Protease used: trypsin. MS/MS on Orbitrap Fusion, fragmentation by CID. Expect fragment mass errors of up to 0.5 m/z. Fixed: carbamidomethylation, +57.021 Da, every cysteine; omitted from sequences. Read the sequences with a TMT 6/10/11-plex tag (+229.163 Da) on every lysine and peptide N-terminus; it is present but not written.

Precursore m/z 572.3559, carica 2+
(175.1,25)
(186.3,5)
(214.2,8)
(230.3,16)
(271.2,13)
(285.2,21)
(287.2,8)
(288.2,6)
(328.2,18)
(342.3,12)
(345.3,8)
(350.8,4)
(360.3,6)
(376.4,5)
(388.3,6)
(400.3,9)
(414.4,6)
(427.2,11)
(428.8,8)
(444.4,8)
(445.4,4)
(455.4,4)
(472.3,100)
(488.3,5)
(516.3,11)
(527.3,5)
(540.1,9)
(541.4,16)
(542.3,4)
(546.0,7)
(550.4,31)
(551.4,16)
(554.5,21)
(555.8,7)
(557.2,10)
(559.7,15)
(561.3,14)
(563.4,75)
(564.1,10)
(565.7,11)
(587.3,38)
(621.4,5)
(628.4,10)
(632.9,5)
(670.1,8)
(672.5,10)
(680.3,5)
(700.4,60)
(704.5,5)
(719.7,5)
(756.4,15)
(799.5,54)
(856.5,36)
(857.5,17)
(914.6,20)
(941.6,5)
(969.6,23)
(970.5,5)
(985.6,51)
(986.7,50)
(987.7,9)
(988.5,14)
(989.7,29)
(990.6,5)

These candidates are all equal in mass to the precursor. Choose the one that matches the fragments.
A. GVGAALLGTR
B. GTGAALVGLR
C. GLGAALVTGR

B
Matched b and y ions: 6 for A, 16 for B and 5 for C.

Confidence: firm
Fragment assignments:
ion	m/z
y1	175.1
y2-NH3	271.2
b1	287.2
y2	288.2
y3-NH3	328.2
y3	345.3
a2	360.3
b2	388.3
b3-H2O	427.2
y4	444.4
a4	488.3
b4	516.3
precursor-H2O++	563.4
b5	587.3
y6	628.4
b6	700.4
y8	756.4
b7	799.5
b8	856.5
y9	857.5
a9	941.6
b9	969.6
b9 13C	970.5